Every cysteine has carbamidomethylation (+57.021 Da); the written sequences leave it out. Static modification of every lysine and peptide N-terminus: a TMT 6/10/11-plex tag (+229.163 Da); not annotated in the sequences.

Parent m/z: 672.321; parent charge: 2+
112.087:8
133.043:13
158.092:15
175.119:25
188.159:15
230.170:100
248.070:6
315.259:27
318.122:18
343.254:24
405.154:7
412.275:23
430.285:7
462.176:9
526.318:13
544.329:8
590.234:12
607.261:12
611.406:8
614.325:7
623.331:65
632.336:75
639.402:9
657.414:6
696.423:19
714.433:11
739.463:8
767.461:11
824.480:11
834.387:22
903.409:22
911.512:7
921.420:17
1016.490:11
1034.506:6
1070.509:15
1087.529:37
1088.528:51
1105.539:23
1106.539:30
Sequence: LS[Phospho]GGLGAGSCR
Reliability: very strong, 99%
Modifications: phosphorylation on S2; Molecular formula: C48[13C]4H92N16[15N]O20PS; Intensity explained: 59%; Backbone bonds with an ion: 4 of 10; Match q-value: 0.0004; Protein match: Keratin, type I cytoskeletal 17 (KRT17, Q04695); Location: 31-41; Measured neutral mass: 1342.627 Da; Residues the ladder does not order: G3-L5, G6-C10
Fragment ions: 112.087 (imm. R-NH3) | 133.043 (imm. C(cam)) | 158.092 (y1-NH3) | 175.119 (y1) | 230.170 (intact tag) | 248.070 (SC internal) | 315.259 (a1) | 318.122 (y2-NH3) | 343.254 (b1) | 405.154 (y3-NH3) | 412.275 (b2-H3PO4) | 462.176 (y4-NH3) | 526.318 (b4-H3PO4) | 590.234 (y6-NH3) | 607.261 (y6) | 623.331 (precursor-H3PO4++) | 639.402 (b5-H3PO4) | 696.423 (b6-H3PO4) | 767.461 (b7-H3PO4) | 824.480 (b8-H3PO4) | 834.387 (y9) | 903.409 (y10-H3PO4) | 911.512 (b9-H3PO4)

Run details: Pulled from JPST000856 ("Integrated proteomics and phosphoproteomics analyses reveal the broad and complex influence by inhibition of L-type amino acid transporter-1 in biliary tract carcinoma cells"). The sample was obtained from Homo sapiens. Recorded for this sample: strain: KKU-213; material: biliary tract cancer cells; extract: IMAC phosphopeptide enrichment. The peptides come from proteins digested with trypsin. The instrument was Q Exactive.